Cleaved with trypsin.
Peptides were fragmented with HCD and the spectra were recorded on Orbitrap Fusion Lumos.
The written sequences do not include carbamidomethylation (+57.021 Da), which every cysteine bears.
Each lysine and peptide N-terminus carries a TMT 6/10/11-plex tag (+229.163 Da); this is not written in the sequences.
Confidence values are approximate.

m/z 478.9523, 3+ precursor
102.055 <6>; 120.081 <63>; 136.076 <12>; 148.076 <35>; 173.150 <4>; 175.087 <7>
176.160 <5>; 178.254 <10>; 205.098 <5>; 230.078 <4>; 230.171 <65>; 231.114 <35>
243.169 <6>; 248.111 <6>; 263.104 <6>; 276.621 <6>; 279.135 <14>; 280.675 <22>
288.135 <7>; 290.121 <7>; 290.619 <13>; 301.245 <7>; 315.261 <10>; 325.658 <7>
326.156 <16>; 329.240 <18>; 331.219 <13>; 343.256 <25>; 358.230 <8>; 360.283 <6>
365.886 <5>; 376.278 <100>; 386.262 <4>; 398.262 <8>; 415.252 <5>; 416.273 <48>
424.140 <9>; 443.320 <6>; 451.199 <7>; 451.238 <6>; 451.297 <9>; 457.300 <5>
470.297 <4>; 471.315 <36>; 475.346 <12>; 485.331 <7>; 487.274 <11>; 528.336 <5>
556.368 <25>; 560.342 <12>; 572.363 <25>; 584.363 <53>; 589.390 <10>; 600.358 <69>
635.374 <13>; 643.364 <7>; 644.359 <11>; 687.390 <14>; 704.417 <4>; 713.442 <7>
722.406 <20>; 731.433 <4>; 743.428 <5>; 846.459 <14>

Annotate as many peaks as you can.
376.278: y1; 475.346: y2; 589.390: y3; 704.417: y4; 329.240: b1; 416.273: b2; 584.363: b4; 731.433: b5; 846.459: b6; 572.363: y3-17; 687.390: y4-17; 398.262: b2-18; 301.245: a1; 485.331: a3; 556.368: a4; 120.081: immonium F; 230.171: tag ion

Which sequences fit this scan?
- VSPAFDNVK: 99%

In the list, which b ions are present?
b1, b2, b4, b5 and b6.

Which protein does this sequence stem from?
Transcriptional regulator, AbrB family (Dhaf_0322, B8G0X0), residues 85 to 93.